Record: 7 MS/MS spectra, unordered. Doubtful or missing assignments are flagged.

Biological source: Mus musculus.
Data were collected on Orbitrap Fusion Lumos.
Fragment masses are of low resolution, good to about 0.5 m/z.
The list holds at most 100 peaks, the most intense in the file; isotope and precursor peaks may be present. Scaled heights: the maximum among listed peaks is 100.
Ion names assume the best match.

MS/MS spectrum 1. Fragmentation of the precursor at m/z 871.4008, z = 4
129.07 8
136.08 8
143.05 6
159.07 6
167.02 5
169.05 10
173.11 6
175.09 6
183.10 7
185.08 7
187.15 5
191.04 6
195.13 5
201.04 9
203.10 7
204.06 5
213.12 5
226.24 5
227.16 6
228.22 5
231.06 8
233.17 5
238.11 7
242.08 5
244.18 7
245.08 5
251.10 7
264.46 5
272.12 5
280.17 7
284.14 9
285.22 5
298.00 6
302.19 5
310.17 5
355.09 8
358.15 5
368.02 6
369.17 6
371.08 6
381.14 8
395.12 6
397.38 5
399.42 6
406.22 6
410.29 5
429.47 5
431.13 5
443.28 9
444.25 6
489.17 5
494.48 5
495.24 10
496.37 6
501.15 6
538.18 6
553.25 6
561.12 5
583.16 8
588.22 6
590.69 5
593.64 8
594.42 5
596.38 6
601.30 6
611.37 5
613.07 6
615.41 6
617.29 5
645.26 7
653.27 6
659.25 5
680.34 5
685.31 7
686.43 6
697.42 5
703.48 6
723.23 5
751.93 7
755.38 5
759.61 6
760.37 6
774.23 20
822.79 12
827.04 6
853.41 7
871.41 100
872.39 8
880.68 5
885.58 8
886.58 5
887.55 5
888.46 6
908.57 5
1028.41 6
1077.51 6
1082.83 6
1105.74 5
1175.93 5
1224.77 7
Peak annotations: no assignments
Rank 1: unassigned

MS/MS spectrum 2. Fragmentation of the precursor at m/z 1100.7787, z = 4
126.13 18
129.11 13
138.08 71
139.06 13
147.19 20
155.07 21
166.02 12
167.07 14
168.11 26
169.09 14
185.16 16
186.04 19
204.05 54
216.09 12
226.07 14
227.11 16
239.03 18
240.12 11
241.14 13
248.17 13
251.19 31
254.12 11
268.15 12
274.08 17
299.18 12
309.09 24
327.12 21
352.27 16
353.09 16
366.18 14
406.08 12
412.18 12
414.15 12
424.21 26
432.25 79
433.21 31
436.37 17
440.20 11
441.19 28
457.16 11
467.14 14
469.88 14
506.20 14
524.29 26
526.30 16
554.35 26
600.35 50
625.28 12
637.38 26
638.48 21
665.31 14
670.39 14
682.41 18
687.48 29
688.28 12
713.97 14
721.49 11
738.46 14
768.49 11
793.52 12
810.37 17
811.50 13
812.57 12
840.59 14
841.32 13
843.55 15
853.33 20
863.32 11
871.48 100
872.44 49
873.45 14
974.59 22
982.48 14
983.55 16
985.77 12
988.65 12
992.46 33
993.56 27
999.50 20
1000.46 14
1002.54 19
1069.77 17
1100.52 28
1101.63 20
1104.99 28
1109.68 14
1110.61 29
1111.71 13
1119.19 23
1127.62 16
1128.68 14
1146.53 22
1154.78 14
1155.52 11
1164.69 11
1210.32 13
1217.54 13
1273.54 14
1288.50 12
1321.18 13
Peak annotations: no assignments
Rank 1: not identified

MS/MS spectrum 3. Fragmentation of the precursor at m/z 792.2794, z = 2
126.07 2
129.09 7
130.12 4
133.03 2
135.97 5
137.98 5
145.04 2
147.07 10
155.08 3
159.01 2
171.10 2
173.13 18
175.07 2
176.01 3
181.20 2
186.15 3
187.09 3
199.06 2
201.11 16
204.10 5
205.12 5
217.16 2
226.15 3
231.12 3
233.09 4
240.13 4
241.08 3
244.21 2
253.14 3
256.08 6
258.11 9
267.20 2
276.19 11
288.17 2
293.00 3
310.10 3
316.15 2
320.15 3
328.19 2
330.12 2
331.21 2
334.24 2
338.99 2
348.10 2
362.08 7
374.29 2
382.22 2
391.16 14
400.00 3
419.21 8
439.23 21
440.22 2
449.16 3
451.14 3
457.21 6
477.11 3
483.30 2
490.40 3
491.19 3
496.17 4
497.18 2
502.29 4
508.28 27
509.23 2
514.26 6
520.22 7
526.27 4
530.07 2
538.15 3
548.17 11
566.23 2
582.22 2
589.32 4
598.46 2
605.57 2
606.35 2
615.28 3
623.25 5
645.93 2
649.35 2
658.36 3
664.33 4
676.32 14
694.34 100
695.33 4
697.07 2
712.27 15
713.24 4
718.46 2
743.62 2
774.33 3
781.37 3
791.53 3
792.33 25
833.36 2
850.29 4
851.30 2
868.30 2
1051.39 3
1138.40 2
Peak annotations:
y6-H2O	694.34
a2	173.13
b2	201.11
y6	712.27
y7-H3PO4++	391.16
y4	514.26
y4-H2O	496.17
y6 isotope	713.24
b9-H3PO4	774.33
y5	615.28
y7-H3PO4	781.37
y1	133.03
b3	330.12
y2-H2O	244.21
y8-H3PO4	868.30
Rank 1: AEESGGSSS[Phospho]PTHDEN
Conf.: 0.90
Alternative assignments: AEESGGSS[Phospho]SPTHDEN (0.05)
Too few site-determining ions to place the modification firmly.

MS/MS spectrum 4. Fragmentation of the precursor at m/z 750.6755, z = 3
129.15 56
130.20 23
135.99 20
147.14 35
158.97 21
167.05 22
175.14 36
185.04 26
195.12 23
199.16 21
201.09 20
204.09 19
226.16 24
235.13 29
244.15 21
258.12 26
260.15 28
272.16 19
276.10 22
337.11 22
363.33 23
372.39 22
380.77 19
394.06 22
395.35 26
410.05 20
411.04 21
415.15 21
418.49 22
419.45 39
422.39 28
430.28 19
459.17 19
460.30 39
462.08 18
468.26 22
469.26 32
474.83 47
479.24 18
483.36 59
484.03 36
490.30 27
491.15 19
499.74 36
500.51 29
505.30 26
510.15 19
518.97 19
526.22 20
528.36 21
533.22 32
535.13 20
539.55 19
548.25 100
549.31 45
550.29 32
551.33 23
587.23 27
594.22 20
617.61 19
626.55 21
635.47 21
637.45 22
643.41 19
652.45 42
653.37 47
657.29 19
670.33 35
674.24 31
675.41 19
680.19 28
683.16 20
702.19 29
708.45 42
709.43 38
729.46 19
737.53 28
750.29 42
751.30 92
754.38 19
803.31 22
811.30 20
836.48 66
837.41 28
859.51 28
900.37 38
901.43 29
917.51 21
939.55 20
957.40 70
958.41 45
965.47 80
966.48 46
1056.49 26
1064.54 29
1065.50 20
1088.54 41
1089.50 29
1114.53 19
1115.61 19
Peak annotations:
b9	965.47
y9-H3PO4	957.40
b8	836.48
b9++	483.36
y1-H2O	129.15
b9 isotope	966.48
y9-H3PO4 isotope	958.41
y8-H3PO4	900.37
y8++	499.74
y1	147.14
b10++ or b5-NH3	533.22
b10	1064.54
b4	422.39
b8 isotope	837.41
y2	260.15
y4	490.30
b6	637.45
y7-H3PO4	803.31
b10 isotope	1065.50
y11++	643.41
y6-H2O	754.38
Rank 1: KGHVQSAQEVMGPES[Phospho]DTELK
Conf.: 0.70
Alternative assignments: KGHVQSAQEVMGPESDT[Phospho]ELK (0.25)
Too few site-determining ions to place the modification firmly.

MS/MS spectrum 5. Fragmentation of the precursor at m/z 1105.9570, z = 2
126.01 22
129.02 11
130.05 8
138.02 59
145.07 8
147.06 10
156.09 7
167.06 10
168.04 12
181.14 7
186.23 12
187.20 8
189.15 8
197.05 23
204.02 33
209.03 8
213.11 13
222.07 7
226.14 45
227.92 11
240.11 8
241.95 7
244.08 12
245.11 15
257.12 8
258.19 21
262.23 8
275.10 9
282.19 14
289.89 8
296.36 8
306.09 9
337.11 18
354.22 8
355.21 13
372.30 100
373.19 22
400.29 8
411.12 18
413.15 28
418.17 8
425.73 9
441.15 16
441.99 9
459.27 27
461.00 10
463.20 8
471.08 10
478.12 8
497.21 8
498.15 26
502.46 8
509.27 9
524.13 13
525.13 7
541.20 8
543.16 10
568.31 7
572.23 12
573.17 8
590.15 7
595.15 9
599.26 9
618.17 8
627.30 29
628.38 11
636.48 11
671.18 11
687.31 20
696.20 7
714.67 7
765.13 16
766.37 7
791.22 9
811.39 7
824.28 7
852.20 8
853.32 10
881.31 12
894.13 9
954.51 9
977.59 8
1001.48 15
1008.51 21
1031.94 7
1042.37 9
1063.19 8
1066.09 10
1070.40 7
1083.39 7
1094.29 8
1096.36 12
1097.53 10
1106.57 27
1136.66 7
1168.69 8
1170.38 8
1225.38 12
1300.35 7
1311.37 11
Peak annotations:
y3	372.30
b6	627.30
a4	413.15
y4	459.27
b5	498.15
y3 isotope	373.19
y6	687.31
b4	441.15
y9	1001.48
y3-NH3	355.21
y5	572.23
b8	881.31
b6 isotope	628.38
a8	853.32
y1	147.06
y2	275.10
y17++	954.51
a6	599.26
y2-H2O	257.12
y3-H2O	354.22
a2	189.15
b7-H2O	696.20
Rank 1: SESHGESS[Phospho]SELGEQDLSPQK
Conf.: 0.45
Alternative assignments: SESHGES[Phospho]SSELGEQDLSPQK (0.35); SESHGESSS[Phospho]ELGEQDLSPQK (0.20)
Too few site-determining ions to place the modification firmly.

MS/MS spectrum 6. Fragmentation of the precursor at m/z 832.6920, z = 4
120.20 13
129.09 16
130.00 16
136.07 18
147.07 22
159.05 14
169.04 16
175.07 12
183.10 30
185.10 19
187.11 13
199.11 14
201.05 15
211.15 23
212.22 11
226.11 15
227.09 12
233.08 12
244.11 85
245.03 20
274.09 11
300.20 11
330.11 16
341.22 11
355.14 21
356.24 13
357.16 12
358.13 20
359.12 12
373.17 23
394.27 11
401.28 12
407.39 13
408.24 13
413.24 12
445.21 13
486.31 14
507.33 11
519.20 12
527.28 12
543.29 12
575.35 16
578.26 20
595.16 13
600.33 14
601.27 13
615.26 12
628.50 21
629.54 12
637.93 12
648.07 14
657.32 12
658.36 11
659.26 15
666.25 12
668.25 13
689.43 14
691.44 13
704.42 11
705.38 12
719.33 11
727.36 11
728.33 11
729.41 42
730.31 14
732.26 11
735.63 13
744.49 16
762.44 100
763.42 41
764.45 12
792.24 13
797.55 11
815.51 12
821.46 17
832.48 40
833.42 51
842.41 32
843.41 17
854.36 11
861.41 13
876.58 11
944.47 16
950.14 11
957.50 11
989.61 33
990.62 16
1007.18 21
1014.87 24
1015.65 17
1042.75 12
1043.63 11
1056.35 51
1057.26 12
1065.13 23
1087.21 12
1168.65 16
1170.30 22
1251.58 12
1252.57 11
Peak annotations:
b8-H3PO4	762.44
y2	244.11
y7	729.41
b8-H3PO4 isotope	763.42
y9	989.61
y8	842.41
b20++	1065.13
y1	147.07
b22++	1170.30
b6	578.26
y8 isotope	843.41
y9 isotope	990.62
y1-NH3	130.00
a1 or y1-H2O	129.09
y2-H2O	226.11
y7 isotope	730.31
y5	543.29
y15++	815.51
y3	357.16
b9	957.50
b5	507.33
b18++	950.14
y6	658.36
Rank 1: RGPPVATT[Phospho]PPLPPHLSAEETPLFLADSVIPK
Conf.: 0.55
Alternative assignments: RGPPVAT[Phospho]TPPLPPHLSAEETPLFLADSVIPK (0.20); RGPPVATTPPLPPHLS[Phospho]AEETPLFLADSVIPK (0.20)
Too few site-determining ions to place the modification firmly.

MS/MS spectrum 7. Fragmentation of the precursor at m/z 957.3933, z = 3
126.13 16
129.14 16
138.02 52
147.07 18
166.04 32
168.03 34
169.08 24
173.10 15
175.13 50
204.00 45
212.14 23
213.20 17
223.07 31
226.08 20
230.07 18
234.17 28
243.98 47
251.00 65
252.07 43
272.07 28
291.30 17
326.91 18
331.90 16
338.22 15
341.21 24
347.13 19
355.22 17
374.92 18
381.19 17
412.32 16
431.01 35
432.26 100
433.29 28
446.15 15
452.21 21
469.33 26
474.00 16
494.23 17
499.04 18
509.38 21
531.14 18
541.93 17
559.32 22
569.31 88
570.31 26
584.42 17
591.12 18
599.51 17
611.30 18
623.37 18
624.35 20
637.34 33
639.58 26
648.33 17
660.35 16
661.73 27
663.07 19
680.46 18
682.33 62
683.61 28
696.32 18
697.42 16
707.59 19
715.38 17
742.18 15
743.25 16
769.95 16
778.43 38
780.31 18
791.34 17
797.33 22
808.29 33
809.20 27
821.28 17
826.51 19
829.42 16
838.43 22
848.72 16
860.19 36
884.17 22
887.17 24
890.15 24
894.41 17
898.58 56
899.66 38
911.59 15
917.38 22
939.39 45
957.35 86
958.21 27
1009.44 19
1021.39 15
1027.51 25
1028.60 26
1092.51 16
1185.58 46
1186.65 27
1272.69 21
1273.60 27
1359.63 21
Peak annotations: no assignments
Rank 1: unidentified